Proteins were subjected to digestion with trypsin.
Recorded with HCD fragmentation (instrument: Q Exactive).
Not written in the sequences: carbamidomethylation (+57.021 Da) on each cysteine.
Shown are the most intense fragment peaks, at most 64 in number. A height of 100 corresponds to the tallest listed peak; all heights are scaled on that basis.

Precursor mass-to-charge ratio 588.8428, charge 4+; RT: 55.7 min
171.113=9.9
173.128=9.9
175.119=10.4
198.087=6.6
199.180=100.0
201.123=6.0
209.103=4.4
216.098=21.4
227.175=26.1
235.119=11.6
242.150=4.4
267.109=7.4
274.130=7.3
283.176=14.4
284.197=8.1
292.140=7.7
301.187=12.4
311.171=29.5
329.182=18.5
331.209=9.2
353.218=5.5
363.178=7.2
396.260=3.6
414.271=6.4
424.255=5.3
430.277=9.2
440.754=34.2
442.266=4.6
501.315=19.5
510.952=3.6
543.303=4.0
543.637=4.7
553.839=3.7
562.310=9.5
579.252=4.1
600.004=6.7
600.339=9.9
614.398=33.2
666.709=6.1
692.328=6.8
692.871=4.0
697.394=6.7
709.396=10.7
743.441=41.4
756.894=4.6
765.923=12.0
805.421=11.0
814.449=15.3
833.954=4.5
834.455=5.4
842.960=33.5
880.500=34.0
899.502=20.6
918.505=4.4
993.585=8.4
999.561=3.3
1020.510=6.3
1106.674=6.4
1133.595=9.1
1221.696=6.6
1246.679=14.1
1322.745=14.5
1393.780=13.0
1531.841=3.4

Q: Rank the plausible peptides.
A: LLGASIIGPHATDIIHELVVGVK, 90%

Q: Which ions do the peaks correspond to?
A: 199.180: a2, 227.175: b2, 284.197: b3, 424.255: b5-H2O, 440.754: y8++, 442.266: b5, 510.952: y14+++, 543.303: y15+++, 543.637: y15+++ isotope, 553.839: y10++, 562.310: y16+++, 600.004: y17+++, 600.339: y17+++ isotope, 666.709: y19+++, 697.394: y13++, 709.396: y21+++, 765.923: y14++, 814.449: y15++, 833.954: y16-H2O++, 834.455: y16-NH3++, 842.960: y16++, 880.500: y8, 899.502: y17++, 993.585: y9, 999.561: y19++, 1106.674: y10, 1221.696: y11, 1246.679: b13, 1322.745: y12, 1393.780: y13

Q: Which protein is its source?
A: Dihydrolipoyl dehydrogenase (LPD, F4LVP7, Tepidanaerobacter acetatoxydans), residues 401 to 423.

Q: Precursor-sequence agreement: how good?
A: Theoretical m/z 588.8467; mass error -6.6 ppm.